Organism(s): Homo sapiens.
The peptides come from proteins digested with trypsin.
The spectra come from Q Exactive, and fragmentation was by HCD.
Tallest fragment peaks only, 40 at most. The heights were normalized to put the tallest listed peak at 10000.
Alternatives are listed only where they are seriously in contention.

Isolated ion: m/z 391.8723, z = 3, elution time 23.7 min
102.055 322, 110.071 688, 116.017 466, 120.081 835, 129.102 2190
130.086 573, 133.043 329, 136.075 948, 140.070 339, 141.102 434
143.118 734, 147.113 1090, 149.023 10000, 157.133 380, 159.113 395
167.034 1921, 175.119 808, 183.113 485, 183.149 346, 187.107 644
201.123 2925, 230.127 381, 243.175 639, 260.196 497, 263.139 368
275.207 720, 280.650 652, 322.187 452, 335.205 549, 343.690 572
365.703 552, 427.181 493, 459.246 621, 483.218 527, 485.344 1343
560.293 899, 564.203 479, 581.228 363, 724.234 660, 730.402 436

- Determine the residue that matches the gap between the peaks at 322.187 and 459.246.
  Between the peaks lies a gap of 137.059, matching histidine (H), for which the residue mass is 137.059.

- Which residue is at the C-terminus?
  R = arginine.

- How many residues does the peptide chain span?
  Residue count: 10.

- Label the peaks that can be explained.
    110.07 Imm-H
  120.08 Imm-F
  175.12 y1+
  230.13 y3++
  280.65 y4++
  322.19 y2+
  365.70 y6++
  427.18 b4-NH3+
  459.25 y3+
  483.22 b5-H2O+
  560.29 y4+
  730.40 y6+

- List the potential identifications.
  QTDVGITHFR
Certainty: confident, 99%

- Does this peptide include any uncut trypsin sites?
  None present.

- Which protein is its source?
  Pre-mRNA-processing-splicing factor 8 (PRPF8, Q6P2Q9), residues 1345 to 1354.

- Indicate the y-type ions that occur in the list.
  y1, y2, y3, y4 and y6.

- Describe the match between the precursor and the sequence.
  The theoretical value, m/z 391.8719, yields a relative error of +1.1 ppm.